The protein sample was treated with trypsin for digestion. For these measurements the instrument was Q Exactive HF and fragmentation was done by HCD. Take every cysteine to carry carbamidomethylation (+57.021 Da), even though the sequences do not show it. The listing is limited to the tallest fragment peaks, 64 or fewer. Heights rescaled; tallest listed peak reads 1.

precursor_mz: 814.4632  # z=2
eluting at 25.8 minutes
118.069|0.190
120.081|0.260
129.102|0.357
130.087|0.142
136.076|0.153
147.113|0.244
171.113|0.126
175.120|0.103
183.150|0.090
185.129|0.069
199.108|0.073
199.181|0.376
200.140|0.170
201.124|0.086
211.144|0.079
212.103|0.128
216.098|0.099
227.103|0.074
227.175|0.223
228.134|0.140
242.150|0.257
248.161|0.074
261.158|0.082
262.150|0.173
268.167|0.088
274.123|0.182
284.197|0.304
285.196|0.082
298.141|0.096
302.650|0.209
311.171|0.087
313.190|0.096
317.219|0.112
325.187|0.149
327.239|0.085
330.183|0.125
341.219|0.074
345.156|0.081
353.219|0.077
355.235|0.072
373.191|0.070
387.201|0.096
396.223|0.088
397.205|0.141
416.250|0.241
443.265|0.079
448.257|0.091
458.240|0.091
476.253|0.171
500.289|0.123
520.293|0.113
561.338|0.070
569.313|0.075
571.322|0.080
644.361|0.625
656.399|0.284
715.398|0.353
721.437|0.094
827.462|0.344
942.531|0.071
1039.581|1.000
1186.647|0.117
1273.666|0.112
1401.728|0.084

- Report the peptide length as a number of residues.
  16 residues.

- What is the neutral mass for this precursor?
  The neutral mass is 1626.912 Da, from (m/z − 1.00728) × 2.

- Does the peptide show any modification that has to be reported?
  No reportable modification.

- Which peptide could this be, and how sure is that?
  1. LLGASFPNIAPAEVTK (high, 99%)

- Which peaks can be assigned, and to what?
  120.081 (imm(F)), 129.102 (y1-H2O), 130.087 (y1-NH3), 147.113 (y1), 171.113 (int(LG)), 185.129 (int(IA)), 199.181 (a2), 200.140 (int(NI-CO)), 201.124 (int(VT)), 212.103 (int(PN)), 216.098 (int(GAS)), 227.175 (b2), 228.134 (int(NI)), 242.150 (int(LGA)), 248.161 (y2), 284.197 (b3), 298.141 (int(PAE)), 325.187 (int(PNI)), 327.239 (a4), 353.219 (int(IAPA)), 355.235 (b4), 396.223 (int(PNIA)), 397.205 (int(PAEV)), 520.293 (y10++), 571.322 (b6-H2O), 644.361 (y6), 715.398 (y7), 942.531 (y9), 1039.581 (y10), 1186.647 (y11), 1401.728 (y14)

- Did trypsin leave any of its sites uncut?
  No, none.

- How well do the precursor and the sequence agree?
  The error is +8.4 ppm, given a calculated m/z of 814.4563.

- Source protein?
  Importin N-terminal domain-containing protein (LOC100833436, A0A0Q3GNG3), residues 1019 to 1034.